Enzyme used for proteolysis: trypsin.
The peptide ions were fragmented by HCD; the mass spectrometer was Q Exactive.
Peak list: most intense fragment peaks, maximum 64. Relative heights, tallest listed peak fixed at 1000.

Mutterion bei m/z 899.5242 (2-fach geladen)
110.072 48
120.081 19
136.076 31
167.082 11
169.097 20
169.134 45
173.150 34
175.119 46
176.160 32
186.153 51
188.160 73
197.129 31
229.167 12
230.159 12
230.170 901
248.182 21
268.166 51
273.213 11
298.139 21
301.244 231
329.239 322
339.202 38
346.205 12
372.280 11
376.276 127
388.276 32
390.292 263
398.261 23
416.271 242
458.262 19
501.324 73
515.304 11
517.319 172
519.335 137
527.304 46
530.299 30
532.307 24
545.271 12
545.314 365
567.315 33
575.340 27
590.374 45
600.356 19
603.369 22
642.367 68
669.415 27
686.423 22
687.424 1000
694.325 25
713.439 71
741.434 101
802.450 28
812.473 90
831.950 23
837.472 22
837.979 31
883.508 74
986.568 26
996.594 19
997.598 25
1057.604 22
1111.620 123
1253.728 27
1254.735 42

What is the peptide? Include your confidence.
[TMT6plex]-VSEPVAALDPAE[Methyl]K[TMT6plex]
Probability correct: 0.90

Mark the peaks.
169.097  int(PA)
169.134  int(PV-CO)
197.129  int(PV)
230.170  tag ion
268.166  int(PVA)
301.244  a_1
329.239  b_1
339.202  int(PVAA)
376.276  y_1
388.276  a_2
398.261  b_2-H2O
416.271  b_2
501.324  y_2-H2O
517.319  a_3
519.335  y_2
527.304  b_3-H2O
545.314  b_3
567.315  int(PVAALD)
590.374  y_3
642.367  b_4
669.415  y_4-H2O
687.424  y_4
713.439  a_5
741.434  b_5
802.450  y_5
812.473  b_6
883.508  b_7
986.568  y_7
996.594  b_8
1057.604  y_8
1111.620  b_9
1253.728  y_10